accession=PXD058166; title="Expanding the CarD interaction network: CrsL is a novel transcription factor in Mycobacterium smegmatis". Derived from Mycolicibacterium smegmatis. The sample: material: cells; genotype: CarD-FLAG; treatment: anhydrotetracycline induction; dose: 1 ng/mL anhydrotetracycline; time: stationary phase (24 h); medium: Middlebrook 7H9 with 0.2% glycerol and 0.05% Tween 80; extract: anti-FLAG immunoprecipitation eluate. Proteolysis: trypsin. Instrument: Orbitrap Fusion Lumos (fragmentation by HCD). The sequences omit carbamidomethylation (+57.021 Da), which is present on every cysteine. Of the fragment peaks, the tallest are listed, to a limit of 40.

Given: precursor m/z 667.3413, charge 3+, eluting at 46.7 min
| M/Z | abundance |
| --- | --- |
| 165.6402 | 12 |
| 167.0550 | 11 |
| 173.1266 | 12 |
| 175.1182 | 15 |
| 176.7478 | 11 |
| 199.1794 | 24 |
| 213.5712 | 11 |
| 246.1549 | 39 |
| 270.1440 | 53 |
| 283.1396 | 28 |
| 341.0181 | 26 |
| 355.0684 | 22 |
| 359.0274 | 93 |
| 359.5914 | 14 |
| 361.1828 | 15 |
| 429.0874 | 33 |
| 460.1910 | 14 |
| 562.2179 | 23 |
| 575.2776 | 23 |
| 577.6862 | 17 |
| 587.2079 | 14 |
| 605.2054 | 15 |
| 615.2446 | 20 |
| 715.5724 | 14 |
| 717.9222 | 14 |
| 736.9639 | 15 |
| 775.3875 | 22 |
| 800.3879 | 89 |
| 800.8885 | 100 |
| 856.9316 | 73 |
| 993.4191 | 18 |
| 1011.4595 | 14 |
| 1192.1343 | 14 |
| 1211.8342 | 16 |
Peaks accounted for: y1 at 175.1182 | y2 at 246.1549 | b3-H2O at 270.1440 | y3 at 361.1828 | y5 at 575.2776 | y7 at 775.3875 | y14++ at 800.3879 | y14++ M+1 at 800.8885 | y15++ at 856.9316
Best match: SSLIGGIRYYDTVVDDAR
Posterior probability: 90%
Mods: none; Molecular formula: C87H138N24O30; Cleavages seen: 7 of 17; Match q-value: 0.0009; Protein: Glycerol-3-phosphate dehydrogenase (MSMEG_1736, A0QT70); Location: 167-184; Order not shown by the fragments: S1-L3, G5-D11, T12-V13, V14-D15